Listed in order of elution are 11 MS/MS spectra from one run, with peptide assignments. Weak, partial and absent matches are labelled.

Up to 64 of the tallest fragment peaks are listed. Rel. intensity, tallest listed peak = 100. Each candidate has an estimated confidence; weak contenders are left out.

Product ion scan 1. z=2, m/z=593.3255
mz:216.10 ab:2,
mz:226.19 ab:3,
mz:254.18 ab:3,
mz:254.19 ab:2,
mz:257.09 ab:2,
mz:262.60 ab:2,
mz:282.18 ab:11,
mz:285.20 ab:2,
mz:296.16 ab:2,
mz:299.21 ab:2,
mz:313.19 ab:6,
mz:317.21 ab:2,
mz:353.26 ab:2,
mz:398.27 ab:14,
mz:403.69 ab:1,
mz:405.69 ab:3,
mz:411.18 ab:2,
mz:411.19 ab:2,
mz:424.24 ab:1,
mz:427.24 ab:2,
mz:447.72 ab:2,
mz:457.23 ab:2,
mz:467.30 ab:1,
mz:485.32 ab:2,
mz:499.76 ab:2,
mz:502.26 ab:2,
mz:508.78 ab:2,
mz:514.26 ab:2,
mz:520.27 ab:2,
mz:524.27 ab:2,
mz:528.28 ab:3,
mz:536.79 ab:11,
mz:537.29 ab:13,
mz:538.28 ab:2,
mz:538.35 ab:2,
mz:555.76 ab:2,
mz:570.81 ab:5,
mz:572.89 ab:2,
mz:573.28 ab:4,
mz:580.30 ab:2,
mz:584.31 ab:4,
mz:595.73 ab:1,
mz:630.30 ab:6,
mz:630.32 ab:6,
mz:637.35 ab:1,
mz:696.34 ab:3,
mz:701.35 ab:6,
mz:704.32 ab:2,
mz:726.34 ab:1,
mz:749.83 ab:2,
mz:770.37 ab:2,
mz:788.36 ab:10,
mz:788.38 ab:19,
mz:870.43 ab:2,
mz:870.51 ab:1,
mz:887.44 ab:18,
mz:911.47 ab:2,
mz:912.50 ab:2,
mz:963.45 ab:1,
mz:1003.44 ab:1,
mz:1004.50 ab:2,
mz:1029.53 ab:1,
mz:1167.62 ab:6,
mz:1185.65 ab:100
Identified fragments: y4 = 573.28, y5 +G = 630.32, y6 +A = 701.35, y7 +S = 788.38, y8 +V = 887.44, y9(2+) +K(+57.02) = 536.79, b2 +LK(+57.02) = 299.21, b3 +V = 398.27, b4 +S = 485.32, y7-H2O = 770.37, y8-NH3 = 870.43, y9-NH3(2+) = 528.28, b4-H2O = 467.30, p-H2O(2+) = 584.31, p = 1185.65, SAG internal = 216.10, y9(2+)+i = 537.29
Leading candidate: LK(+57.02)VSAGHFNR
Conf.: 75%

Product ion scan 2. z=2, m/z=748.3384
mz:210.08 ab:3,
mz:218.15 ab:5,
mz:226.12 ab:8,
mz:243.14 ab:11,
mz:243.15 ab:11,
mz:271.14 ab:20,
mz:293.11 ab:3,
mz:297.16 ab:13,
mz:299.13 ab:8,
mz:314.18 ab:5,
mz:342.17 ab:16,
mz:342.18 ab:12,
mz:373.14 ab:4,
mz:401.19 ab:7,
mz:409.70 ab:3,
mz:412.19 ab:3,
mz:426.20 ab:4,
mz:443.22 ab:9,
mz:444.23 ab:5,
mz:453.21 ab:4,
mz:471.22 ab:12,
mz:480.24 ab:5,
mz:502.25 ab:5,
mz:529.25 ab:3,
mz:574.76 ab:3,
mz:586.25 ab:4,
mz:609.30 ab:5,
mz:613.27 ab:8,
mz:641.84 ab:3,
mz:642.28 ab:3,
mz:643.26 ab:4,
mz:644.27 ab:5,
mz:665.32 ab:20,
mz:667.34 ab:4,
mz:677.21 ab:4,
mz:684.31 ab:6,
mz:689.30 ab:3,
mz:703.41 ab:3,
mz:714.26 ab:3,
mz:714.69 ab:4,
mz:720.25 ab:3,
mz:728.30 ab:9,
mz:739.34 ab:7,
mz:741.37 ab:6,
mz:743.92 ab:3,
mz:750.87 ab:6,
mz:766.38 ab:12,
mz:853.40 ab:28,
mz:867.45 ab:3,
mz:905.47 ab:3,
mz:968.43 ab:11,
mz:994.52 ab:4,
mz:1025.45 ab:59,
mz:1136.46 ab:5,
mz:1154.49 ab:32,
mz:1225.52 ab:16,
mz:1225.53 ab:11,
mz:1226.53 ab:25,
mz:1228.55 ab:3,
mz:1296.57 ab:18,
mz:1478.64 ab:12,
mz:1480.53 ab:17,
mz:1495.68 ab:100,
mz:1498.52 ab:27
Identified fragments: y2 +AK = 218.15, y4 +FD = 480.24, y7 +GGA = 665.32, y9 +ST = 853.40, y10 +D = 968.43, y11 +G = 1025.45, y12 +E = 1154.49, y13 +A = 1225.53, y13(2+) = 613.27, y14 +A = 1296.57, y15(2+) +A = 684.31, b4 = 271.14, b5 +A = 342.18, b6 +E = 471.22, b8 +GD = 643.26, b6-H2O = 453.21, a4 = 243.15, a5 = 314.18, AEGD internal = 373.14
Leading candidate: AGAAAEGDSTGGAFDAK
Conf.: 99%
Elemental formula: C61H94N18O26
Bonds covered: 10 of 16
Source protein: Protein GrpE (grpE, B8GXP4)
Residues: 191-207

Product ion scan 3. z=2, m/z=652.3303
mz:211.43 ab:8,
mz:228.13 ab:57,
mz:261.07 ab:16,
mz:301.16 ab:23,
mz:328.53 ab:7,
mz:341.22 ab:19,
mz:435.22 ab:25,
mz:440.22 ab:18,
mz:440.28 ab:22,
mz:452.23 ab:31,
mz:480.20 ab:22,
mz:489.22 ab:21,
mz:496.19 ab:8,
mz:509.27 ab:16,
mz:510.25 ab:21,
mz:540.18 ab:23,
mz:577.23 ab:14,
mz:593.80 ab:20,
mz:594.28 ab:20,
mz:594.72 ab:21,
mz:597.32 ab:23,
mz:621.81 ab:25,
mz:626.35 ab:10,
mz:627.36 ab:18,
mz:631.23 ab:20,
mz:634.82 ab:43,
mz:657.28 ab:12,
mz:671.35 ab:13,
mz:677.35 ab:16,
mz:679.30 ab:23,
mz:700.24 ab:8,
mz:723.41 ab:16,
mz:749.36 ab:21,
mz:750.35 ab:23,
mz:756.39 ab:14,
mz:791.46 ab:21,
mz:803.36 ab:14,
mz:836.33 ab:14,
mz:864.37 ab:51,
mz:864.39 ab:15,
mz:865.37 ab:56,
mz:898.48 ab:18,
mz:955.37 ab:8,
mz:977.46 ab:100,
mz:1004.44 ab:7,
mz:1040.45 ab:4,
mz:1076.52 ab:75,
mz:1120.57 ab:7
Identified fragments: y4 = 435.22, y8 = 864.37, y9 +L = 977.46, y10 +V = 1076.52, b2 +VQ = 228.13, b4 +VL = 440.28, b6 +DA = 626.35, y11-H2O(2+) = 593.80, y11-NH3(2+) = 594.28, QVL internal = 341.22, y8+i = 865.37
Leading candidate: VQVLDAQN(+0.98)NSSK
Conf.: 50%
Other contenders: VQVLDAQ(+0.98)NNSSK - 10%; VQVLDAQNN(+0.98)SSK - 5%
These differ only in where the modification sits.

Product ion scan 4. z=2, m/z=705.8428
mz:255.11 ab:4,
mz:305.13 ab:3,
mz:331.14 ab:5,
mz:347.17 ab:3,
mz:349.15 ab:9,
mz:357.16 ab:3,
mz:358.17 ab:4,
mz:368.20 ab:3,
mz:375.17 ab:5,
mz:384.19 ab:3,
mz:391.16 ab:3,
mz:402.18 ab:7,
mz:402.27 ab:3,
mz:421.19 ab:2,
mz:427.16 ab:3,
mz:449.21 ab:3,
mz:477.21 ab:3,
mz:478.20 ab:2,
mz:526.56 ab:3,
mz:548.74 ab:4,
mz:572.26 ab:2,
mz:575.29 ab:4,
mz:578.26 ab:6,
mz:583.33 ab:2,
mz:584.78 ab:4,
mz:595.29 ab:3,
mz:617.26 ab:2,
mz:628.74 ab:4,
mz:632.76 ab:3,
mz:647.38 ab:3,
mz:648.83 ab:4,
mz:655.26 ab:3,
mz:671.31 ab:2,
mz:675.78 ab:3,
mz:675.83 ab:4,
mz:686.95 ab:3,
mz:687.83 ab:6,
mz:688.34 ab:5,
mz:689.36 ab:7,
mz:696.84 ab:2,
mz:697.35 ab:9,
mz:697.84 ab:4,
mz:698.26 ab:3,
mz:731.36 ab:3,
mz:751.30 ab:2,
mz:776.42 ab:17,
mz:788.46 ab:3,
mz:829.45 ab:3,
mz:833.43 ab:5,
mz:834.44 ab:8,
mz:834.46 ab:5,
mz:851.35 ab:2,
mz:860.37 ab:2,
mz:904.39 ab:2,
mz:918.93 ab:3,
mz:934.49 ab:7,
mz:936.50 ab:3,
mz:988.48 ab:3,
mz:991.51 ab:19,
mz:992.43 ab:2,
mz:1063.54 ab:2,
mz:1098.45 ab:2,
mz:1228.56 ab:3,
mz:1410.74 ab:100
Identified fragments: y4 = 402.27, y7 +SGT = 647.38, y8 +E = 776.42, y9 +G = 833.43, y10 +T = 934.49, y11 +G = 991.51, y13(2+) +SA = 575.29, y14(2+) +F = 648.83, b4 = 349.15, b6 +AG = 477.21, b7 +T = 578.26, b10 +GES = 851.35, b4-H2O = 331.14, b5-H2O = 402.18, b8-H2O = 617.26, a6 = 449.21, p-H2O(2+) = 696.84, p-NH3(2+) = 697.35
Leading candidate: GGFSAGTGESGTGVVK
Conf.: 99%
Elemental formula: C59H95N17O23
Bonds covered: 10 of 15
Source protein: Cold shock protein (cspC, D9HP82)
Residues: 99-114

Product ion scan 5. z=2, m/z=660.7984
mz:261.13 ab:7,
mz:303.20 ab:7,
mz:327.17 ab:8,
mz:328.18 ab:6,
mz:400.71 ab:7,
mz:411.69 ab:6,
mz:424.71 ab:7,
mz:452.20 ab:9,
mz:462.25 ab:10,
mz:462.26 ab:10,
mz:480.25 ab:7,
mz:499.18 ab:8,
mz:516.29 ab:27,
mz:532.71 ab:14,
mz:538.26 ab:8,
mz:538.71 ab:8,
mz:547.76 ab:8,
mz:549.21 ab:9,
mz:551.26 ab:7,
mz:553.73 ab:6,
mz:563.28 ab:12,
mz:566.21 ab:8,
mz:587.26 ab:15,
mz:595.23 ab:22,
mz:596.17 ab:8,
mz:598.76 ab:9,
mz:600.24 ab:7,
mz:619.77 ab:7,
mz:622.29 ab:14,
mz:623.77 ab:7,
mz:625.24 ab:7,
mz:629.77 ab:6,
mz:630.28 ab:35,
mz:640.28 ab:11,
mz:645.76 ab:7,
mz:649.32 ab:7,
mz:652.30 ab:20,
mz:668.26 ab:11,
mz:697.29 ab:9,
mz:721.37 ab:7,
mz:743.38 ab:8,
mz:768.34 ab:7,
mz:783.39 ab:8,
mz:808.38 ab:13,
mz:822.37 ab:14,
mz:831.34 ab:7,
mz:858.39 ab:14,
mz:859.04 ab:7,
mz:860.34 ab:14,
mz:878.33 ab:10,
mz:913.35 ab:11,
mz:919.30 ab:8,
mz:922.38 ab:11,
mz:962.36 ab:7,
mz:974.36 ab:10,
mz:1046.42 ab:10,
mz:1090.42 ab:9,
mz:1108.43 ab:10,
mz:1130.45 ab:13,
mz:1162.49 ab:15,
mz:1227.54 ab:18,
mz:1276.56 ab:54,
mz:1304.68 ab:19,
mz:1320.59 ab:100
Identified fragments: y4 = 462.26, y7 +SAY = 783.39, y8 +D(+23.96) = 922.38, y10 +DA = 1108.43, b3 +LVD = 328.18, b6 +AD(+23.96)S = 625.24, b9 +AYD = 974.36, y10-H2O = 1090.42, p-NH3(2+) = 652.30, p = 1320.59
Leading candidate: LVDADSAYDTVK with an aluminium ion in place of three protons (+23.958 Da); the site is not settled
Conf.: 40%

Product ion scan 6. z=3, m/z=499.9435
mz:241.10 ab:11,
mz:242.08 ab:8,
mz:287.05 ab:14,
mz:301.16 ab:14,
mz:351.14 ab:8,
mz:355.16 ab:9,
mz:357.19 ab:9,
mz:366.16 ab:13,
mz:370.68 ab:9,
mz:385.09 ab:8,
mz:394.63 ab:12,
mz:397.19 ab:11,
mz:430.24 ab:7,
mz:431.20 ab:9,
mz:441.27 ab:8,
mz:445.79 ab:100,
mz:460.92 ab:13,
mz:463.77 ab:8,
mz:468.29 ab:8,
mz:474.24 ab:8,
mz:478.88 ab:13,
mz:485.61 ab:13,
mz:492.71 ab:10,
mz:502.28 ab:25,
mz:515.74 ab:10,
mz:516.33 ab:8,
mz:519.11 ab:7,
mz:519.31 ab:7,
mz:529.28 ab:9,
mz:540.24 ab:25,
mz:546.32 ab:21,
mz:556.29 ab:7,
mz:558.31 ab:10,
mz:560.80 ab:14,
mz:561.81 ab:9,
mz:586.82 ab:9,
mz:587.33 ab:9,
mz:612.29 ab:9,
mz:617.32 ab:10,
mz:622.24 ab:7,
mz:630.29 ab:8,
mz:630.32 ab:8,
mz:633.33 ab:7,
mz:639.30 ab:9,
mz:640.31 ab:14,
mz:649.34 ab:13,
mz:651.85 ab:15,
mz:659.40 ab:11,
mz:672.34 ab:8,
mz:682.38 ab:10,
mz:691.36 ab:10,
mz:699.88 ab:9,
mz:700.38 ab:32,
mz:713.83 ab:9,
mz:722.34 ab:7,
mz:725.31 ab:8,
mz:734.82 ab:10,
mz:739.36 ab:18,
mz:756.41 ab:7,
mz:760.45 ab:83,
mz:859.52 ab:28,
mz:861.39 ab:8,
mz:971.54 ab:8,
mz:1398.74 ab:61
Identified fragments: y3 +K(+57.02)WR = 546.32, y4 +L = 659.40, y5 +T = 760.45, y6 +V = 859.52, y8(2+) +QQ = 558.31, y9(2+) +G = 586.82, y11 +PE = 1398.74, y11(2+) = 699.88, b6 = 639.30, y3-NH3 = 529.28, y11-NH3(2+) = 691.36, b10-NH3(2+) = 560.80, PEGQQ internal = 540.24, y9(2+)+i = 587.33
Leading candidate: VPEGQQVTLK(+57.02)WR
Conf.: 70%

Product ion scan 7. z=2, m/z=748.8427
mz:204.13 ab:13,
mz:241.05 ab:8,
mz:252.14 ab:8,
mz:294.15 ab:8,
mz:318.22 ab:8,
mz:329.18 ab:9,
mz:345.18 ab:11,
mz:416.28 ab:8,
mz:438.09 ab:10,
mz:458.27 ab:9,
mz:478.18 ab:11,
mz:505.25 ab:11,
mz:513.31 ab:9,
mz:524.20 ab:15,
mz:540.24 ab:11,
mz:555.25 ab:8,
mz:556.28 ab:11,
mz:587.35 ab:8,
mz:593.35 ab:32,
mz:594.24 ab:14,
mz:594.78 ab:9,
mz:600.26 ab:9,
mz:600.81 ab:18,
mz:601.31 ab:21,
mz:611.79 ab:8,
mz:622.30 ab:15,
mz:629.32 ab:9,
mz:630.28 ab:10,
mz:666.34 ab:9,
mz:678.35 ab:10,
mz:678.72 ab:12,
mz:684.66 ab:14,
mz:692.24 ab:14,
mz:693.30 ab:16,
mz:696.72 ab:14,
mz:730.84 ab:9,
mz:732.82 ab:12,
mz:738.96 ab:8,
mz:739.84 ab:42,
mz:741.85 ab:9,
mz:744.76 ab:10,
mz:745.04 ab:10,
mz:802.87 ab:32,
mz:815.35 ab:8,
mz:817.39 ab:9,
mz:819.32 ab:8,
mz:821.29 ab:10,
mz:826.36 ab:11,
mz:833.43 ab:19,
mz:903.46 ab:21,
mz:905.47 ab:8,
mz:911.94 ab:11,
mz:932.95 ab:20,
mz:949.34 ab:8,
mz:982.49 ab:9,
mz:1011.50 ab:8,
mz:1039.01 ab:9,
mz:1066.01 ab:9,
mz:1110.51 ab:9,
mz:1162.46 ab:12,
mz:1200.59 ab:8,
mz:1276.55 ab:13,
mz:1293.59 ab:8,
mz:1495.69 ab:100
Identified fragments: y2 +GK = 204.13, y4 +VI = 416.28, y6 +GN = 587.35, b5 = 524.20, y5-NH3 = 513.31, b7-H2O = 692.24, b8-H2O = 821.29, b10-H2O = 949.34, b12-H2O = 1162.46, b13-NH3 = 1276.55, p-H2O(2+) = 739.84
Leading candidate: EGAEIADEAGNVIGK + an aluminium ion in place of three protons (+23.958 Da) (site open)
Conf.: 40%

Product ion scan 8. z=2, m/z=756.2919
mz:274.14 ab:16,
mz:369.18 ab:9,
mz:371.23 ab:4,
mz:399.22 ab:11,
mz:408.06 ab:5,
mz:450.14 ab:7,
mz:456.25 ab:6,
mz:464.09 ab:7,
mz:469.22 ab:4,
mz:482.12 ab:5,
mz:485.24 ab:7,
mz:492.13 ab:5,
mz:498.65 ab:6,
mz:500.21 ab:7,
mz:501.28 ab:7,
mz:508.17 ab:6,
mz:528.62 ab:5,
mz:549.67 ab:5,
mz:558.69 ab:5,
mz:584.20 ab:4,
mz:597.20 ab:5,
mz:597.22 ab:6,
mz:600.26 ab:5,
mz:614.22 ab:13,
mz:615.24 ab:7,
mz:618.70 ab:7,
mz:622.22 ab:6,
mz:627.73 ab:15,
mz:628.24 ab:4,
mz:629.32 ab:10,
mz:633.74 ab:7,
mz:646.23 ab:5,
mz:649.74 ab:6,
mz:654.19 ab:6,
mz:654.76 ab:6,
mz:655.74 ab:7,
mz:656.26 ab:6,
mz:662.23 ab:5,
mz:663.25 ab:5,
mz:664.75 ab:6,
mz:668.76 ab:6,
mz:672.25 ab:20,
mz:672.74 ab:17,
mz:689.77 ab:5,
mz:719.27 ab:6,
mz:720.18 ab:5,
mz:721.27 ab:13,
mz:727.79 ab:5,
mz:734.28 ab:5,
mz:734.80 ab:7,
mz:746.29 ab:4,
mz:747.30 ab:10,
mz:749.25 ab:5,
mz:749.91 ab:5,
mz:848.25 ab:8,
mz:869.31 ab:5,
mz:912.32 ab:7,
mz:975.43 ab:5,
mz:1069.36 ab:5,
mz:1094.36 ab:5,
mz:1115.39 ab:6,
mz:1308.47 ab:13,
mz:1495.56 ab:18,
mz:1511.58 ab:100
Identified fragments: y3 +SPA = 274.14, y5 +PN = 485.24, y6 +D = 600.26, b4 = 399.22, b6 +TE = 629.32, b8 +E(+52.91)T = 912.32, a4 = 371.23, p-H2O(2+) = 747.30, p = 1511.58
Leading candidate: GIDITEETDPNSPA, carrying an iron(III) ion in place of three protons (+52.911 Da) at an undetermined site
Conf.: 40%

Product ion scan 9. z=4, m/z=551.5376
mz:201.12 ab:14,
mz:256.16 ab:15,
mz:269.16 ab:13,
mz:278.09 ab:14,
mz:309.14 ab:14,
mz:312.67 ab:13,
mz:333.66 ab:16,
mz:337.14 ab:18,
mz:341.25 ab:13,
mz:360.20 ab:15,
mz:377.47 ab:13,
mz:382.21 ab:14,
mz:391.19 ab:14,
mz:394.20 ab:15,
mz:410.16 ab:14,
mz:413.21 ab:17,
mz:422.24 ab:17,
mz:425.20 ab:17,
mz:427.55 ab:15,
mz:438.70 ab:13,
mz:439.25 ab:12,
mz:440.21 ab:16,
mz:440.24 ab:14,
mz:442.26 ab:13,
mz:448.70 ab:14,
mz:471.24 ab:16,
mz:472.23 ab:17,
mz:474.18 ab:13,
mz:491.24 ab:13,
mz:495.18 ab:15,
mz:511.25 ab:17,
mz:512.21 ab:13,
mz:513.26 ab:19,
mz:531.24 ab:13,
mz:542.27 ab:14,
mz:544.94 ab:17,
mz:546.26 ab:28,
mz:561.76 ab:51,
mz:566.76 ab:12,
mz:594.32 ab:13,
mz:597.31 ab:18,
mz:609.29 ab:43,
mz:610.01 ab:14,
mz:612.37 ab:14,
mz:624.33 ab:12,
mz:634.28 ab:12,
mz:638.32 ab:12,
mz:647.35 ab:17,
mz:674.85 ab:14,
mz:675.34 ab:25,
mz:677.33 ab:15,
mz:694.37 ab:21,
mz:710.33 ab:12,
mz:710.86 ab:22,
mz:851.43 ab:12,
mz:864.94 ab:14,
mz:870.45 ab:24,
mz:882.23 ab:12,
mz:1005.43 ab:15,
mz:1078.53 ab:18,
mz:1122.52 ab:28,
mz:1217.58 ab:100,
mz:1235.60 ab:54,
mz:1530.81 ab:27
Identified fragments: y4 = 360.20, y6 +GE = 546.26, y9 +PVQ = 870.45, y11 +VE(+23.96) = 1122.52, y11(2+) = 561.76, y12 +I = 1235.60, y13(2+) +I = 674.85, y5-H2O = 471.24, y10-H2O = 1005.43, y12-H2O = 1217.58, y12-H2O(2+) = 609.29, b7-H2O = 594.32, PVQG internal = 382.21, PVQGE internal = 511.25
Leading candidate: AAIASPTTAAIIVEPVQGEGGAR plus an aluminium ion in place of three protons (+23.958 Da), site not determined
Conf.: 40%

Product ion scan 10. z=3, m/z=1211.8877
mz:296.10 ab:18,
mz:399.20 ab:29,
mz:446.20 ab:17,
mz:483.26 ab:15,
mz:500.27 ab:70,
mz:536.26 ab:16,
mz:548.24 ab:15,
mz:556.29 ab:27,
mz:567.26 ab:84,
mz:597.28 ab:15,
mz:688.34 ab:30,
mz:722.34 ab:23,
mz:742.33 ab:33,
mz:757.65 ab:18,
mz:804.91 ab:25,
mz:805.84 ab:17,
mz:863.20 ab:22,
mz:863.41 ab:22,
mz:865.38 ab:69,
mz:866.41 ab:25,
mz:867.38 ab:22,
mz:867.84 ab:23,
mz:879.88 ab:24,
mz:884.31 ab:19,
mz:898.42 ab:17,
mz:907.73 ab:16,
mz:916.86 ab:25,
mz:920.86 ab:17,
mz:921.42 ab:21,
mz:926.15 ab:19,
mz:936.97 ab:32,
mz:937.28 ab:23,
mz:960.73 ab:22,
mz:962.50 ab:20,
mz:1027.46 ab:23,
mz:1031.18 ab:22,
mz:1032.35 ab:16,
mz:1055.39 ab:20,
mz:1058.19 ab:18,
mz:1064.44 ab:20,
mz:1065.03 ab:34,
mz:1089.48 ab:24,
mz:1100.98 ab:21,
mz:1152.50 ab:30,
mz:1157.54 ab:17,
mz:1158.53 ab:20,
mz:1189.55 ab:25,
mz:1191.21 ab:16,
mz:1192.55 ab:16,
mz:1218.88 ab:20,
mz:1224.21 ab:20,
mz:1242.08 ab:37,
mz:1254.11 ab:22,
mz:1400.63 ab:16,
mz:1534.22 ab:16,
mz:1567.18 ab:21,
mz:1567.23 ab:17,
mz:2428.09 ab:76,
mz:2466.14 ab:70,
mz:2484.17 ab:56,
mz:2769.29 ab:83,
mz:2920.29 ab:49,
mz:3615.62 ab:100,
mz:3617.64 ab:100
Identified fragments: y4 = 567.26, y7 +PNS = 865.38, y18(2+) = 1027.46, y19(2+) +M(+15.99) = 1100.98, y21 +NL = 2428.09, b5 = 500.27, b8 +DTF = 863.41, b27 = 2769.29, y13-NH3(2+) = 722.34, b6-H2O = 597.28, b24-NH3 = 2466.14
Leading candidate: VTDAIDTFGGGTANLM(+15.99)NVC(+57.02)YGPLVN(+0.98)GNPNSPYC(+57.02)K
Conf.: 25%
Other contenders: VTDAIDTFGGGTANLM(+15.99)NVC(+57.02)YGPLVNGNPNSPYC(+57.02)K at M+1 - 20%; VTDAIDTFGGGTANLM(+15.99)NVC(+57.02)YGPLVNGN(+0.98)PNSPYC(+57.02)K - 5%

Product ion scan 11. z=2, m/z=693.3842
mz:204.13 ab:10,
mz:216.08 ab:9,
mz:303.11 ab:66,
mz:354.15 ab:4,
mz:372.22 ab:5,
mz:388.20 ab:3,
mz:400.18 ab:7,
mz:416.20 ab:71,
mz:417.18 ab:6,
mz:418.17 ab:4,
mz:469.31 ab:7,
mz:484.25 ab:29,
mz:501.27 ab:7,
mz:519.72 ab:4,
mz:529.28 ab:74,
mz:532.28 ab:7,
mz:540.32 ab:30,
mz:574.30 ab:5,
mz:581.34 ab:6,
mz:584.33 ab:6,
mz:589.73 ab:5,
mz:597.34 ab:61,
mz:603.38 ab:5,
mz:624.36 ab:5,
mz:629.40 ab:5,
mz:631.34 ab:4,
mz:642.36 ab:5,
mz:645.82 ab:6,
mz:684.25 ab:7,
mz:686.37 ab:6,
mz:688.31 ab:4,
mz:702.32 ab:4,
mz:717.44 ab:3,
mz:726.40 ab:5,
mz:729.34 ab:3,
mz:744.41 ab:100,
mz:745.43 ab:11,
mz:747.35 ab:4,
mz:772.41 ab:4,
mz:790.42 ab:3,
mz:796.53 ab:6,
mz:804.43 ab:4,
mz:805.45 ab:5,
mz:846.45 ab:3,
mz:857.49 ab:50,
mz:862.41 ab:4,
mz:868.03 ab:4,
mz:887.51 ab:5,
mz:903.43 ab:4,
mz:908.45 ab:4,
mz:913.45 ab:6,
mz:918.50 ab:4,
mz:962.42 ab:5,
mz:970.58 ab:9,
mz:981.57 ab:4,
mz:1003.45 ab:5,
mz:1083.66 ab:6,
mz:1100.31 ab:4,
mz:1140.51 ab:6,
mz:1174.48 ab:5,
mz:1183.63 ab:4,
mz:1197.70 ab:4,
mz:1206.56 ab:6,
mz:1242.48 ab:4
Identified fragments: y2 +GK = 204.13, y6 = 540.32, y7 +G = 597.34, y8 +F = 744.41, y9 +L = 857.49, y10 +I = 970.58, y11 +L = 1083.66, y12 +N = 1197.70, b2 +(+57.02)-MN = 303.11, b3 +L = 416.20, b4 +I = 529.28, b5 +L = 642.36, b7 +FG = 846.45, b5-H2O = 624.36, b6-NH3 = 772.41, a3 = 388.20
Leading candidate: (+57.02)-MNLILFGPPAAGK
Conf.: 85%
Other contenders: M(+57.02)NLILFGPPAAGK - 5%
These differ only in where the modification sits.
Elemental formula: C64H104N16O16S
Bonds covered: 8 of 12
Source protein: Adenylate kinase (adk, B8H4F5)
Residues: 1-13

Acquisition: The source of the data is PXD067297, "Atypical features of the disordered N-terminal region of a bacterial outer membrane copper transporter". Sample origin: Caulobacter vibrioides NA1000. Sample conditions: strain: NA1000; medium: PYE. Proteolysis was carried out with trypsin. Tandem mass spectra were obtained on timsTOF Pro.